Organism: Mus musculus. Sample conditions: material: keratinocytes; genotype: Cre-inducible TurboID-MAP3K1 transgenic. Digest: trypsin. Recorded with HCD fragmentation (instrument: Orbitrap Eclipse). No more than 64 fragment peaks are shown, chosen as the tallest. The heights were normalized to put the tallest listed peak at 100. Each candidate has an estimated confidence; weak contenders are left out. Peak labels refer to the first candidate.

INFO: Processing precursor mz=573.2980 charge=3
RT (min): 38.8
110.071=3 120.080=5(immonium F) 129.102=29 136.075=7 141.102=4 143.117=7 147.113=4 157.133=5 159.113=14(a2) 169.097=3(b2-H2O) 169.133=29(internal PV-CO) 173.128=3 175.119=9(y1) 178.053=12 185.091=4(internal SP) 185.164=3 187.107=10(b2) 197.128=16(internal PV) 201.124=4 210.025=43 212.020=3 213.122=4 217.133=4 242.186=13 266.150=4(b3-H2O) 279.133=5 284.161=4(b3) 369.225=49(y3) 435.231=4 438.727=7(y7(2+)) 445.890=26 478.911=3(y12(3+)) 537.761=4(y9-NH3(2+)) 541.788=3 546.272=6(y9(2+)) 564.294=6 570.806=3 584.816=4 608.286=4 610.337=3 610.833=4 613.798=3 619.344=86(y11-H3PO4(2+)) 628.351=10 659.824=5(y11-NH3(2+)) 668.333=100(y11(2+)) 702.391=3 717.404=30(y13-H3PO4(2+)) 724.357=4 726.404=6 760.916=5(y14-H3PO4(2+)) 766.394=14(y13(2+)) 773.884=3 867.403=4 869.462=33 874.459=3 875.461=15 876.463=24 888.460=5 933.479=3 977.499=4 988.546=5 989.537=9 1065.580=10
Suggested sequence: VSPVPFQSGRIT(+79.97)PPR (90%); alternatively VSPVPFQS(+79.97)GRITPPR (10%)
Modified residues: phosphorylation on T12
Matched intensity: 54%
Bond coverage: 7 of 14
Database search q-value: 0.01
Precursor neutral mass: 1716.872 Da